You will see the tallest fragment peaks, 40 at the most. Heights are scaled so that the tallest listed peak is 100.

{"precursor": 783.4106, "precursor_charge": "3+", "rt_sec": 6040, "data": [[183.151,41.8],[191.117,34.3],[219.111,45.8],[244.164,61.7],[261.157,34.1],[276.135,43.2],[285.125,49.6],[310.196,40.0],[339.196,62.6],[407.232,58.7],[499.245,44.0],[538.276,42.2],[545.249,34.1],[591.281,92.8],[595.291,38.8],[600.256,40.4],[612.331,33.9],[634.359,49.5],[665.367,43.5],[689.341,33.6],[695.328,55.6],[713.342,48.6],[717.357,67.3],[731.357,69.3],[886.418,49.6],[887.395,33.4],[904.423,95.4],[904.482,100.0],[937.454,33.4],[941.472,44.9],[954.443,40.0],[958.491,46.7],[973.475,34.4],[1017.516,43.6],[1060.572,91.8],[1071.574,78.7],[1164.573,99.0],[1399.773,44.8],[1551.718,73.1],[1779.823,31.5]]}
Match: AFGENVVLQLIFLQNANGSWK
How sure: 0.90
Formula: C109H166N28O30; Theoretical neutral mass: 2347.2325 Da; Precursor error: -9.6 ppm; Matched intensity: 37%; Cleavages seen: 9 of 20; Neutral mass: 2347.210 Da; Order not shown by the fragments: A1-F2, E4-V7, L8-Q9, Q14-A16, N17-K21
Assigned peaks: y(5) (591.28), y(8) +QNA (904.42), y(9) +L (1017.52), y(10) +F (1164.57), b(2) +AF (219.11), b(3) +G (276.14), b(7) (717.36), b(9) +LQ (958.49), b(10) +L (1071.57), y(8)-H2O (886.42), y(8)-NH3 (887.40), b(9)-NH3 (941.47), a(2) (191.12)

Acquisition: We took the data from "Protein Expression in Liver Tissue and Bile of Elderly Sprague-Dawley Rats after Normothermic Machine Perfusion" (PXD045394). Biological source: Rattus norvegicus. The sample: strain: Sprague-Dawley; material: liver tissue. Enzyme: trypsin. Recorded on impact II.